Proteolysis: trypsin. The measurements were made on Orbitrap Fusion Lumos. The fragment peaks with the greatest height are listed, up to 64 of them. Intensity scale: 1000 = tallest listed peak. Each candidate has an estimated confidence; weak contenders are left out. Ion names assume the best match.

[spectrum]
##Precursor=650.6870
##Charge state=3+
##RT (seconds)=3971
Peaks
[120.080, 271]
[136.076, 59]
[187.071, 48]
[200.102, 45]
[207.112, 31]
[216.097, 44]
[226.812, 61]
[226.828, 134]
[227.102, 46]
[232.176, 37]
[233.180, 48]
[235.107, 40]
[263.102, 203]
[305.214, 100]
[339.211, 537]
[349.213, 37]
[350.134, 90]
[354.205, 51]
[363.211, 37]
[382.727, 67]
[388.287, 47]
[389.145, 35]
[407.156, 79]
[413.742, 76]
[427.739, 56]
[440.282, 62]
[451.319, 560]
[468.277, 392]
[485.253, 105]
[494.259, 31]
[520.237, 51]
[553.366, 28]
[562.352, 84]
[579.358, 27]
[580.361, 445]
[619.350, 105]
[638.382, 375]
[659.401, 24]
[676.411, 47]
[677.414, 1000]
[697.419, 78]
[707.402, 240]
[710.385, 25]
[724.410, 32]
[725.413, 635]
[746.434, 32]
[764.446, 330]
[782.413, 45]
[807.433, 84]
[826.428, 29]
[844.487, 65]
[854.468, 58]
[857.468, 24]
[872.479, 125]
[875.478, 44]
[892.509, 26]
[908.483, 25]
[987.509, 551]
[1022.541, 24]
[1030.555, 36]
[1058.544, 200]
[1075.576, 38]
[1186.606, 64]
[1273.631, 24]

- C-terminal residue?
  Residue: lysine (K).

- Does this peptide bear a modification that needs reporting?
  Yes, it is modified: a TMTpro tag on the N-terminus and a TMTpro tag on K12.

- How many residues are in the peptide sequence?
  12 amino acid residues.

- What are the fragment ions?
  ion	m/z
y1	451.319
y2	580.361
y3	677.414
y3^2+	339.211
y4	764.446
y4^2+	382.727
y5	892.509
b1	468.277
b3	638.382
b4	725.413
b5	872.479
b6	987.509
b7	1058.544
b8	1186.606
b9	1273.631
y2-H2O	562.352
y3-H2O	659.401
y4-H2O	746.434
y5-NH3	875.478
b4-H2O	707.402
b5-H2O	854.468
a1	440.282
a2	553.366
a4	697.419
a5	844.487
a7	1030.555
DA internal	187.071
AQ internal	200.102
SF-CO internal	207.112
QS internal	216.097
PE internal	227.102
SF internal	235.107
FD internal	263.102
SFD internal	350.134
GSFD internal	407.156
imm F	120.080
imm Y	136.076
intact tag	305.214

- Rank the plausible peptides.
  {"(tmtpro)-YLGSFDAQSPEK(tmtpro)": 0.99}

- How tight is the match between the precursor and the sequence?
  The error is 0.0 ppm, given a calculated m/z of 650.6870.

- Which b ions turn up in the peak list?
  b1, b3, b4, b5, b6, b7, b8 and b9.